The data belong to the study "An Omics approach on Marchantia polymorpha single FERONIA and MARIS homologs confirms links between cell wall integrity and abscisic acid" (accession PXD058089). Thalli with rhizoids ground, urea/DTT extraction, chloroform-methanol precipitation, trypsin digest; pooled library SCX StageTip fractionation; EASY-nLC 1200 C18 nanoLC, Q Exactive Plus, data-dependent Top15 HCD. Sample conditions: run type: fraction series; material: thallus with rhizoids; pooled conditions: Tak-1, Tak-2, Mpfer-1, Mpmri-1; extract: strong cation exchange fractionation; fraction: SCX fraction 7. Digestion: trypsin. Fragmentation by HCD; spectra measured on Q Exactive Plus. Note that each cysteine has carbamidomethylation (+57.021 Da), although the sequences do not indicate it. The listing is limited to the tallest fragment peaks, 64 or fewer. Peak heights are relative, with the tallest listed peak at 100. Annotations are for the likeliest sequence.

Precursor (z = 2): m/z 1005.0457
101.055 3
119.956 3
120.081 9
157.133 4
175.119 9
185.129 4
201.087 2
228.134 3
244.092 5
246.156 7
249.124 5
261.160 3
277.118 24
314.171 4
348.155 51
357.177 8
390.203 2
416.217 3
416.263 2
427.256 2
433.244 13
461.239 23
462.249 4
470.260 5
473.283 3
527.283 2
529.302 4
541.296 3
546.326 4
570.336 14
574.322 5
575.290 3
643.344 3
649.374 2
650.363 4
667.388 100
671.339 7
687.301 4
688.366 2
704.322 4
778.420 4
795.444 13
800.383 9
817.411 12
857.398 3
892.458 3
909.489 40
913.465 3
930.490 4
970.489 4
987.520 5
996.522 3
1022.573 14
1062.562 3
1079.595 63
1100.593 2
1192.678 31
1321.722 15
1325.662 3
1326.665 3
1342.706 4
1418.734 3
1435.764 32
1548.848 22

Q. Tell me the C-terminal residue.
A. Arginine [R].

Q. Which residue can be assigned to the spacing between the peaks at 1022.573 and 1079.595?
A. gap=57.022; residue=glycine (G); residue mass=57.021

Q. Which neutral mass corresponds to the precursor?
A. Taking the proton mass 1.00728 off the m/z and then multiplying by 2 gives 2008.077 Da.

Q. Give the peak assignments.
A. 120.081 -> imm(F) | 157.133 -> int. AI-CO | 175.119 -> y1 | 185.129 -> int. AI | 201.087 -> int. EA | 228.134 -> int. LN | 244.092 -> int. NE | 246.156 -> y2 | 249.124 -> a2 | 277.118 -> b2 | 314.171 -> int. EAI | 348.155 -> b3 | 357.177 -> int. LNE | 416.263 -> y4 | 427.256 -> int. EAIL | 433.244 -> a4 | 461.239 -> b4 | 470.260 -> int. ILNE | 473.283 -> y5 | 546.326 -> a5 | 570.336 -> y6 | 574.322 -> b5 | 650.363 -> y7-NH3 | 667.388 -> y7 | 671.339 -> b6-NH3 | 688.366 -> b6 | 778.420 -> y8-NH3 | 795.444 -> y8 | 800.383 -> b7-NH3 | 817.411 -> b7 | 892.458 -> y9-NH3 | 909.489 -> y9 | 913.465 -> b8-NH3 | 930.490 -> b8 | 970.489 -> b9-NH3 | 987.520 -> b9 | 996.522 -> p-NH3 2+ | 1022.573 -> y10 | 1062.562 -> y11-NH3 | 1079.595 -> y11 | 1100.593 -> b10 | 1192.678 -> y12 | 1321.722 -> y13 | 1325.662 -> b12-NH3 | 1326.665 -> b12-NH3 M+1 | 1342.706 -> b12 | 1418.734 -> y14-NH3 | 1435.764 -> y14 | 1548.848 -> y15

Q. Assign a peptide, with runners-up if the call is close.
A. FEAILNELGINQPPGGIAR, probability 99%

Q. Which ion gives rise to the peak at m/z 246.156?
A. The signal at m/z 246.156 corresponds to y2, namely the last 2 residues (AR), charge 1+.

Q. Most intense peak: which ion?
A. m/z 667.388 is identified as y7, representing the last 7 residues (PPGGIAR), charge 1+.

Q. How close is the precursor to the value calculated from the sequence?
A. With a calculated m/z of 1005.0444, the error comes to +1.3 ppm.

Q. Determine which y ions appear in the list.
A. y1, y2, y4, y5, y6, y7, y8, y9, y10, y11, y12, y13, y14 and y15.